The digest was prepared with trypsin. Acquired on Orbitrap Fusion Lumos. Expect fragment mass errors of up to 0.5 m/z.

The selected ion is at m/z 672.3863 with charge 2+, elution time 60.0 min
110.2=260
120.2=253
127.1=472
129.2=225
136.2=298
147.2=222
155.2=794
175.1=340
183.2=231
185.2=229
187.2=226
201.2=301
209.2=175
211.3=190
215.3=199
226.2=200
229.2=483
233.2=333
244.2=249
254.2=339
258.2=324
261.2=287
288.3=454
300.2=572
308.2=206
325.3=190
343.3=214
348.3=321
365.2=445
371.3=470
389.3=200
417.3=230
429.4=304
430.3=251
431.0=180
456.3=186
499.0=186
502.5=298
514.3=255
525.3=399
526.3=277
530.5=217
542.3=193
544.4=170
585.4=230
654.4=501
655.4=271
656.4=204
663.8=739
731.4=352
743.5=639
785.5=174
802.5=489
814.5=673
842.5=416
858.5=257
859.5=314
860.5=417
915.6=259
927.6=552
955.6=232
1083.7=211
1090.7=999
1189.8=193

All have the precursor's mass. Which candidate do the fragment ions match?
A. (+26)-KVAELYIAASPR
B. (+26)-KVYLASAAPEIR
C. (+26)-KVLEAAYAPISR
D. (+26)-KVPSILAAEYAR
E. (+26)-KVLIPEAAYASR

B

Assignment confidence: 85%
Fragment assignments:
ion	m/z
a1	127.1
immonium Y	136.2
b1	155.2
y1	175.1
a2	226.2
b2	254.2
y2	288.3
a3	389.3
y3 or b3	417.3
a4	502.5
y4	514.3
b4	530.5
y5	585.4
y6	656.4
p-18^2	663.8
y7	743.5
y8	814.5
y9	927.6
y10	1090.7
y11	1189.8